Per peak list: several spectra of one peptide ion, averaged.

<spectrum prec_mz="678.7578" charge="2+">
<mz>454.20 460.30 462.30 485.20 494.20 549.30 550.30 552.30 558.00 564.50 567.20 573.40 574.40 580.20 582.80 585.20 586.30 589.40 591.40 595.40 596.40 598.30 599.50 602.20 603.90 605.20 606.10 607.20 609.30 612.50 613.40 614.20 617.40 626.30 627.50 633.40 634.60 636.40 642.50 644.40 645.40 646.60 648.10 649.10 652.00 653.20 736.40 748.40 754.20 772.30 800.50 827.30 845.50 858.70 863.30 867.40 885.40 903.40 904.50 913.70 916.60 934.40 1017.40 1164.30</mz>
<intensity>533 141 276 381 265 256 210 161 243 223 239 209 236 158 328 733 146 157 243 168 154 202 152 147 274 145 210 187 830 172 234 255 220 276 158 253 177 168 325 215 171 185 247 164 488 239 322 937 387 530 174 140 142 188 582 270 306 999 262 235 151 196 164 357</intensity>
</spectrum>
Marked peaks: [(454.20, "y_4"), (585.20, "y_5"), (748.40, "y_6"), (863.30, "y_7"), (934.40, "y_8"), (494.20, "b_5"), (609.30, "b_6"), (772.30, "b_7"), (903.40, "b_8"), (1017.40, "b_9"), (1164.30, "b_10"), (567.20, "y_5-H2O"), (885.40, "b_8-H2O"), (586.30, "y_5 13C"), (904.50, "b_8 13C")]
Call: FSSTADYMNM(+15.99)SS
Estimated confidence: 99%
Could also be: nothing close
Molecular formula: C55H81N13O23S2
Calculated monoisotopic mass: 1355.5010 Da
Share of listed intensity explained: 40%
From protein: 26S proteasome regulatory subunit 7 homolog (rpt1, O42931)
Position in protein: 427-438
Organism: Schizosaccharomyces pombe
Residues the ladder does not order: F1-T4

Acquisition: Sample origin: Schizosaccharomyces pombe. Fragmented using CID. Fragment masses are of low resolution, good to about 0.5 m/z.